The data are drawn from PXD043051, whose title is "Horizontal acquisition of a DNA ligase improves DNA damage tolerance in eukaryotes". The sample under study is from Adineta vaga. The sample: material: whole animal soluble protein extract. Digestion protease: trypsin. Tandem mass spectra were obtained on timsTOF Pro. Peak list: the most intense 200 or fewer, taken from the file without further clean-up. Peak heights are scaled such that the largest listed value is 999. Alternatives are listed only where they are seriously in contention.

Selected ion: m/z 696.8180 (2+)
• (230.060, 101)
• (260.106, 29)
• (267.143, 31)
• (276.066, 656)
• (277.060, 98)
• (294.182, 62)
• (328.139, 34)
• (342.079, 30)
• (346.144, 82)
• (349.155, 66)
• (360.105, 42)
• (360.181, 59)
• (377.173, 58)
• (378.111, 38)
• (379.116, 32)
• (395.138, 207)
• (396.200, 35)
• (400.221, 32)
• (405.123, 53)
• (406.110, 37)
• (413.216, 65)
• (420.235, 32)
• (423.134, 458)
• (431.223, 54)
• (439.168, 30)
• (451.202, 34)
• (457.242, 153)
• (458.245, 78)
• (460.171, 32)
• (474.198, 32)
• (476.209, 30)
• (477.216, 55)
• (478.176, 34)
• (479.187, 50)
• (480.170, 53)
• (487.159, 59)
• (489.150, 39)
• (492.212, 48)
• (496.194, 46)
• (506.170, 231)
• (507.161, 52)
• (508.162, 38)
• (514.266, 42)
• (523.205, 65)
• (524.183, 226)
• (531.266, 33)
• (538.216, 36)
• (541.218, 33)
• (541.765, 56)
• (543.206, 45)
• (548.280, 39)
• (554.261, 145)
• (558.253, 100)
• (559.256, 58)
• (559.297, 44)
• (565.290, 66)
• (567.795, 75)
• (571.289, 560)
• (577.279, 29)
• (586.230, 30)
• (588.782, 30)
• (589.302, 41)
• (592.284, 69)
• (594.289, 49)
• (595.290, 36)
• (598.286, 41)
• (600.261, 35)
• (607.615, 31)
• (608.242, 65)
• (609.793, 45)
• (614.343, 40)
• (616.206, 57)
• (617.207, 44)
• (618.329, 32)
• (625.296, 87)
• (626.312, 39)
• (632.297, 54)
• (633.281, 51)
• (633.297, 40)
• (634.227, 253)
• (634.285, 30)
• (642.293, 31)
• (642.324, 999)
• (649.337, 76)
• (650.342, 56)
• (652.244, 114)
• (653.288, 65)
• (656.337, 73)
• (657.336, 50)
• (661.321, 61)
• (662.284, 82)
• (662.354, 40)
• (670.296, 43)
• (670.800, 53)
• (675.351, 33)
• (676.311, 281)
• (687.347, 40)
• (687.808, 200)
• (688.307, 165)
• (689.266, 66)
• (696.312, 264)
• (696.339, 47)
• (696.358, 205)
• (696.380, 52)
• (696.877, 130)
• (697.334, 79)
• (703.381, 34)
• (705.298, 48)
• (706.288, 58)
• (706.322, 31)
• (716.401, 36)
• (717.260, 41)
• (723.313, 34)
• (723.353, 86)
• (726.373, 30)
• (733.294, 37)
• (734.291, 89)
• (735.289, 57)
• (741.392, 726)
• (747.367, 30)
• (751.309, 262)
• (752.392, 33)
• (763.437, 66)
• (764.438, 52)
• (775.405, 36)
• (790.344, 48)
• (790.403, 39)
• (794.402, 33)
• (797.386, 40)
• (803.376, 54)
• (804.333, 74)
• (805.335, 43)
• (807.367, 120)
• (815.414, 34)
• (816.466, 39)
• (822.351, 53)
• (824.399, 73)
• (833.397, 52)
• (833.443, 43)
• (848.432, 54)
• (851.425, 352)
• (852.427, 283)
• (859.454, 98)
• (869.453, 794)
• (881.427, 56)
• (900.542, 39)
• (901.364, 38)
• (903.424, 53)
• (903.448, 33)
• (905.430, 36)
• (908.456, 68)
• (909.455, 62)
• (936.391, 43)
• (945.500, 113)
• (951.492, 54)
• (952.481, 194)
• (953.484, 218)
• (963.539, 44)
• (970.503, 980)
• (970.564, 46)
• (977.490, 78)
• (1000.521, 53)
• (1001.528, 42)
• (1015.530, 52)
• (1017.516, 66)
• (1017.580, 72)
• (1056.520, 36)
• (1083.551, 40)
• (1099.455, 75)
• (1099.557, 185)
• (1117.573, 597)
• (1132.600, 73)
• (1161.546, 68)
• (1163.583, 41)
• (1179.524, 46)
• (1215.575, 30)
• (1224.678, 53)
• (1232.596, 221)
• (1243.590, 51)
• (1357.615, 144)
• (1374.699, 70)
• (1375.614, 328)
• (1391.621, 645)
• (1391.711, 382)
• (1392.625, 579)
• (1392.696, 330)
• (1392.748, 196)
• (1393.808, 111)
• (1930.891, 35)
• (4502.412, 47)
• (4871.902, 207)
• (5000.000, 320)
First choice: C(cam)DFTQVANYFK
Match confidence: 99%
PTMs: carbamidomethylation on C1 | Theoretical neutral mass: 1391.6180 Da | Error: +2.5 ppm | Share of listed intensity explained: 46% | Bond coverage: 9 of 10
Peak annotations: 276.07 [b2] | 294.18 [y2] | 395.14 [a3] | 400.22 [TQVA internal] | 405.12 [b3-18] | 413.22 [QVAN internal] | 423.13 [b3] | 457.24 [y3] | 458.25 [y3 13C] | 492.21 [DFTQ internal] | 506.17 [b4-18] | 524.18 [b4] | 554.26 [y4-17] | 571.29 [y4] | 625.30 [y5-17] | 634.23 [b5-18] | 642.32 [y5] | 652.24 [b5] | 687.81 [prec-18^2] | 688.31 [prec-18^2 13C] | 723.31 [a6] | 733.29 [b6-18] | 741.39 [y6] | 751.31 [b6] | 804.33 [b7-18] | 805.34 [b7-18 13C] | 822.35 [b7] | 869.45 [y7] | 936.39 [b8] | 953.48 [y8-17] | 970.50 [y8] | 1099.46 [b9] | 1099.56 [y9-18] | 1117.57 [y9] | 1215.58 [y10-17] | 1232.60 [y10] | 1392.63 [prec]